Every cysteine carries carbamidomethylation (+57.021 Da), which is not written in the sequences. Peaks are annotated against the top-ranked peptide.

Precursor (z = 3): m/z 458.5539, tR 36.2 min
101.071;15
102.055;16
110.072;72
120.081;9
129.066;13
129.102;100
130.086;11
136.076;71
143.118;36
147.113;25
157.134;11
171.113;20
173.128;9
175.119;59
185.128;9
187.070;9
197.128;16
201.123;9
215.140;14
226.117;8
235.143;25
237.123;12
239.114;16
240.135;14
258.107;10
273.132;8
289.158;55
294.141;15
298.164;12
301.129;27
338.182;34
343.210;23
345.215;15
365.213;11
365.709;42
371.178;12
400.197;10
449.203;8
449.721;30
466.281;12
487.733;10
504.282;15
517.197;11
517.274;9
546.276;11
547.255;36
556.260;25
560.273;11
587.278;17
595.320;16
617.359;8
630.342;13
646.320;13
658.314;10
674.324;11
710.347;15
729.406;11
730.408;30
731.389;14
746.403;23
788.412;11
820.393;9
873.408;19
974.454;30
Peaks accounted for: y1 +R = 175.119 | y2 +Y = 338.182 | y3 +K = 466.281 | y4 +E = 595.320 | y4^2 = 298.164 | y5 +D = 710.347 | y6 +Y = 873.408 | y7 +T = 974.454 | y7^2 = 487.733 | y8^2 +H = 556.260 | y8^3 = 371.178 | b3 +VYH = 400.197 | y4-H2O^2 = 289.158 | y8-H2O^2 = 547.255 | a2 = 235.143 | immonium E = 102.055 | immonium H = 110.072 | immonium Y = 136.076
Likeliest peptide: VYHTYDEKYR
Assignment confidence: very strong
Explained intensity: 41%; Protein match: Lactase/phlorizin hydrolase (Lct, F8VPT3); Protein positions: 1107-1116; Species: Mus musculus; Order taken from the database: V1-Y2

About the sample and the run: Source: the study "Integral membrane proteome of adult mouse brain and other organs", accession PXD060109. Sample from Mus musculus. Sample conditions: genotype: wild type; material: intestine; extract: integral membrane fraction (carbonate-extracted); time: adult. The peptides come from proteins digested with trypsin.